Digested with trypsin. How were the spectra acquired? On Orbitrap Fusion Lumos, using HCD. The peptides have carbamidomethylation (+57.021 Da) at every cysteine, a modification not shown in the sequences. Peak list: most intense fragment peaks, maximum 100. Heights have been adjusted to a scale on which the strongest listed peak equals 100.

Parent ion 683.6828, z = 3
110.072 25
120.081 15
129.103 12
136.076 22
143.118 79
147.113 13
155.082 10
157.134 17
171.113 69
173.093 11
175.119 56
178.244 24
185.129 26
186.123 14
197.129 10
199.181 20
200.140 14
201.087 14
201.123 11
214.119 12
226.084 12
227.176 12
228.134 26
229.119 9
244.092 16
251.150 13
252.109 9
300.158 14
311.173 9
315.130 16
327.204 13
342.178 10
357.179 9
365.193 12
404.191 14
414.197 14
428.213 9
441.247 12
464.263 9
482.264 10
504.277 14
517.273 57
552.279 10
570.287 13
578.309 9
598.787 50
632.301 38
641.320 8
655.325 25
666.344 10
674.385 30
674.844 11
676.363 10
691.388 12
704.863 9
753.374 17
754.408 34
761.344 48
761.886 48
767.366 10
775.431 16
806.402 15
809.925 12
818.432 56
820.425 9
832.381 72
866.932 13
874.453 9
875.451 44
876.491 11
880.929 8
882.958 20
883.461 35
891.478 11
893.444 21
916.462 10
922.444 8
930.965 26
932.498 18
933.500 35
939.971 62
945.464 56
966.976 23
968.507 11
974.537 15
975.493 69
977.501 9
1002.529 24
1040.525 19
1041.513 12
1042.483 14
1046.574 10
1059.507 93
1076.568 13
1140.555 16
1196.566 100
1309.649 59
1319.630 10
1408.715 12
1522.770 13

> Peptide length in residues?
Residue count: 18.

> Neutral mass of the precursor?
Neutral mass = 3 × (m/z − 1.00728) = 2048.027 Da.

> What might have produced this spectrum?
- VAENINVLHNLAEDINDR (prob. 0.99)

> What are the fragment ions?
immonium H at 110.072, a2 at 143.118, internal LA-CO at 157.134, b2 at 171.113, internal AE-CO at 173.093, y1 at 175.119, internal LA at 185.129, internal NV-CO at 186.123, internal NI-CO at 200.140, internal AE at 201.087, internal DI-CO at 201.123, internal NV at 214.119, internal EN-H2O at 226.084, internal NI at 228.134, internal DI at 229.119, internal EN at 244.092, internal LH at 251.150, internal HN at 252.109, b3 at 300.158, internal AEN at 315.130, internal INV at 327.204, internal NIN at 342.178, internal ENI at 357.179, internal LHN at 365.193, y3 at 404.191, b4 at 414.197, internal AENI at 428.213, internal NINV at 441.247, internal NVLH at 464.263, y4 at 517.273, y10^2 at 598.787, y5 at 632.301, b6 at 641.320, y11^2 at 655.325, y12^2 at 704.863, y13-NH3^2 at 753.374, y6 at 761.344, y13^2 at 761.886, y14^2 at 818.432, y7 at 832.381, y15-NH3^2 at 866.932, y15^2 at 875.451, y16-H2O^2 at 930.965, y16^2 at 939.971, y8 at 945.464, y17-NH3^2 at 966.976, y17^2 at 975.493, y9-NH3 at 1042.483, y9 at 1059.507, y10 at 1196.566, y11 at 1309.649, y12 at 1408.715, y13 at 1522.770